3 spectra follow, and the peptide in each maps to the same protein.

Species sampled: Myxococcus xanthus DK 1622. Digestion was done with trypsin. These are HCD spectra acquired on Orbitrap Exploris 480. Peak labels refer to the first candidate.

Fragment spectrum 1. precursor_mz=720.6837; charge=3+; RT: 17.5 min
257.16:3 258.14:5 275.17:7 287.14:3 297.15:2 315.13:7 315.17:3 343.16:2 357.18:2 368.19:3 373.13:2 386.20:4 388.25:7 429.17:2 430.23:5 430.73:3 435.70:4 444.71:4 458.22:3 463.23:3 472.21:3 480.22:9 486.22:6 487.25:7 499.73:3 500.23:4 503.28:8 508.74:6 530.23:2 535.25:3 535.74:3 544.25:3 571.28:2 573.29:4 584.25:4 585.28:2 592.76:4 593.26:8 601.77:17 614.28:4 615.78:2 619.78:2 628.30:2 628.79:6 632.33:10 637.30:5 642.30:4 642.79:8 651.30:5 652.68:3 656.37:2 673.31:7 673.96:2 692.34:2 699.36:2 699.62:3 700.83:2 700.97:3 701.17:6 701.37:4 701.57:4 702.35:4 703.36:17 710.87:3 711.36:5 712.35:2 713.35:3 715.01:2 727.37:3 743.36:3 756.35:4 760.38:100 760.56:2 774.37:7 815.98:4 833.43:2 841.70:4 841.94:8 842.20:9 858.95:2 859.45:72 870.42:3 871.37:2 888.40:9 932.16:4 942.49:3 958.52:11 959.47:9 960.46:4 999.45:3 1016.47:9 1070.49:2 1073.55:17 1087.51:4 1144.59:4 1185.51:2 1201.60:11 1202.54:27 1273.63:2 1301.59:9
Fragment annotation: 275.17 y2, 388.25 y3, 503.28 y4, 632.33 y5, 703.36 y6, 760.38 y7, 859.45 y8, 430.23 y8(2+), 958.52 y9, 1073.55 y10, 1144.59 y11, 1201.60 y12, 315.17 b3, 386.20 b4, 487.25 b5, 673.31 b7, 774.37 b8, 888.40 b9, 444.71 b9(2+), 480.22 b10(2+), 1016.47 b11, 508.74 b11(2+), 1087.51 b12, 544.25 b12(2+), 1202.54 b13, 601.77 b13(2+), 1301.59 b14, 651.30 b14(2+), 700.83 b15(2+), 257.16 y2-H2O, 258.14 y2-NH3, 743.36 y7-NH3, 628.30 y13-NH3(2+), 297.15 b3-H2O, 368.19 b4-H2O, 756.35 b8-H2O, 871.37 b9-NH3, 435.70 b9-H2O(2+), 999.45 b11-NH3, 499.73 b11-H2O(2+), 500.23 b11-NH3(2+), 535.25 b12-H2O(2+), 535.74 b12-NH3(2+), 1185.51 b13-NH3, 592.76 b13-H2O(2+), 593.26 b13-NH3(2+), 642.30 b14-H2O(2+), 642.79 b14-NH3(2+), 715.01 precursor-NH3(3+), 287.14 internal ATN, 315.13 internal AGAD, 343.16 internal GADV, 357.18 internal DLQ, 486.22 internal EDLQ
Rank 1: GEKATDATNAGADVVGAEDLQK (99%)

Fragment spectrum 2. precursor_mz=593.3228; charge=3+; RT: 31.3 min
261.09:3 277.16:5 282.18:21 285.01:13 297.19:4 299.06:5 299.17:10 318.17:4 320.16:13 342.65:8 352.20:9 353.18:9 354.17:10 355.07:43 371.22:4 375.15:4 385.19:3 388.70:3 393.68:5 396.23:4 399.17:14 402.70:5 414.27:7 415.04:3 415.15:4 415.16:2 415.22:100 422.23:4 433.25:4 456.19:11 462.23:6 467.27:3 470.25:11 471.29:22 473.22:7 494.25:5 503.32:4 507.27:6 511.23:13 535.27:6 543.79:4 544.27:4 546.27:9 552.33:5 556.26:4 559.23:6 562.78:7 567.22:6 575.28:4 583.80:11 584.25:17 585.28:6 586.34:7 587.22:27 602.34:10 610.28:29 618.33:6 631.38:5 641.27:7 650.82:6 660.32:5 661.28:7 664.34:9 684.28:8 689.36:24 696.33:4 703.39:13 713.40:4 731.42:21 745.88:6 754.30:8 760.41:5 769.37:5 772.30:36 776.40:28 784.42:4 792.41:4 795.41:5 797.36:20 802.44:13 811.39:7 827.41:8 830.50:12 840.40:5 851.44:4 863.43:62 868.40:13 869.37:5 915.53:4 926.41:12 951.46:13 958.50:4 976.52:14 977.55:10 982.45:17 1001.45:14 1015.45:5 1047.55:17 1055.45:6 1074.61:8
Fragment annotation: 414.27 y4, 471.29 y5, 602.34 y6, 689.36 y7, 776.40 y8, 388.70 y8(2+), 863.43 y9, 976.52 y10, 1047.55 y11, 320.16 b3, 433.25 b4, 618.33 b6, 731.42 b7, 802.44 b8, 915.53 b9, 958.50 y10-H2O, 544.27 b5-NH3, 713.40 b7-H2O, 784.42 b8-H2O, 299.17 internal LQG, 462.23 internal YLQG
Rank 1: GVYLQGIAISSSMGPGIK (99%)
Likely interfering peptide: GQPDWGMPLAD/2 at m/z 593.76, with 318.17 y3, 415.22 y4, 584.25 b5, 641.27 b6, 772.30 b7, 869.37 b8, 1001.45 y9

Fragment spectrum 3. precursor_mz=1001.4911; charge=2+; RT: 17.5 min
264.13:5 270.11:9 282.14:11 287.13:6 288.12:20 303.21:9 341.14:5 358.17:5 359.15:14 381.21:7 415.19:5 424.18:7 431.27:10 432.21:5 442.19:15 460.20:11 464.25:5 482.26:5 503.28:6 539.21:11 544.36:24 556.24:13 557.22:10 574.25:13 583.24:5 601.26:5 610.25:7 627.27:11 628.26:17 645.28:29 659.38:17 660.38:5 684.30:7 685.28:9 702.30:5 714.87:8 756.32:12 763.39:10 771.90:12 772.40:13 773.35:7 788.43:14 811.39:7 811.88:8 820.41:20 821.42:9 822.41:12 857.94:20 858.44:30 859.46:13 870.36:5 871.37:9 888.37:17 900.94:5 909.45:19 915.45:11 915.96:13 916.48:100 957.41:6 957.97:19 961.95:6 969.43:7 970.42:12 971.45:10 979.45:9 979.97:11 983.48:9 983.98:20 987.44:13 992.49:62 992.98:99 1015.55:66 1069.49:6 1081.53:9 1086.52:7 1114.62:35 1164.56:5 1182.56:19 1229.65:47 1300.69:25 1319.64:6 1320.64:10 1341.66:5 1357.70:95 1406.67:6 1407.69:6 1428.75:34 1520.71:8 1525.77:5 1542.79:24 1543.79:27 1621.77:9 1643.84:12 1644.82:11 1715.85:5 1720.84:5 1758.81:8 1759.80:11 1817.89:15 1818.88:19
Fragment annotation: 303.21 y2, 431.27 y3, 544.36 y4, 659.38 y5, 788.43 y6, 859.46 y7, 916.48 y8, 1015.55 y9, 1114.62 y10, 1229.65 y11, 1300.69 y12, 1357.70 y13, 1428.75 y14, 714.87 y14(2+), 1542.79 y15, 771.90 y15(2+), 1643.84 y16, 822.41 y16(2+), 857.94 y17(2+), 915.45 y18(2+), 288.12 b3, 359.15 b4, 460.20 b5, 574.25 b6, 645.28 b7, 702.30 b8, 773.35 b9, 888.37 b10, 987.44 b11, 1086.52 b12, 1525.77 y15-NH3, 763.39 y15-NH3(2+), 270.11 b3-H2O, 341.14 b4-H2O, 442.19 b5-H2O, 556.24 b6-H2O, 557.22 b6-NH3, 627.27 b7-H2O, 628.26 b7-NH3, 684.30 b8-H2O, 685.28 b8-NH3, 756.32 b9-NH3, 870.36 b10-H2O, 969.43 b11-H2O, 970.42 b11-NH3, 1069.49 b12-NH3, 992.49 precursor-H2O(2+), 992.98 precursor-NH3(2+), 287.13 internal ATN, 358.17 internal ATNA, 772.40 y15(2+) iso1, 858.44 y17(2+) iso1, 1543.79 y15 iso1
Rank 1: ATDATNAGADVVGAEDLQKR (99%)

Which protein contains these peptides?
Large ribosomal subunit protein uL1 (rplA, Q1D7U6).

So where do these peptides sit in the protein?
GEKATDATNAGADVVGAEDLQK (84-105), ATDATNAGADVVGAEDLQKR (87-106), GVYLQGIAISSSMGPGIK (209-226).

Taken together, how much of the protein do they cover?
41 of 237 residues covered (17%).